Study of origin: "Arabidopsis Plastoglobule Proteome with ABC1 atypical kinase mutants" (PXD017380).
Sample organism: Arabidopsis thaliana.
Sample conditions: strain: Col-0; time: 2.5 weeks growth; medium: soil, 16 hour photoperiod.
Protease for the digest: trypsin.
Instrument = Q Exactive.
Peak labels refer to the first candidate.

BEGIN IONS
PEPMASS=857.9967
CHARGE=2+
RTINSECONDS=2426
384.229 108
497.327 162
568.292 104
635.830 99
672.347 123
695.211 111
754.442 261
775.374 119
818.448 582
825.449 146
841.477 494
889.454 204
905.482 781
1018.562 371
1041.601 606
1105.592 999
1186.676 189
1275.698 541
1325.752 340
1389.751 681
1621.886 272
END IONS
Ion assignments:
y7	818.448
y8-CH4SO	841.477
y8	905.482
y9	1018.562
y10-CH4SO	1041.601
y10	1105.592
y12	1275.698
y13-CH4SO	1325.752
y13	1389.751
Interpretation: LVINGLSISPNSM(+15.99)LIK
P(correct): 90%
Molecular formula: C76H135N19O23S | Precursor error: +5.2 ppm | Matched intensity: 74% | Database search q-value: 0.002 | Measured neutral mass: 1713.979 Da | Order not fixed by the main ion series: L1-I3, G5-L6, P10-K16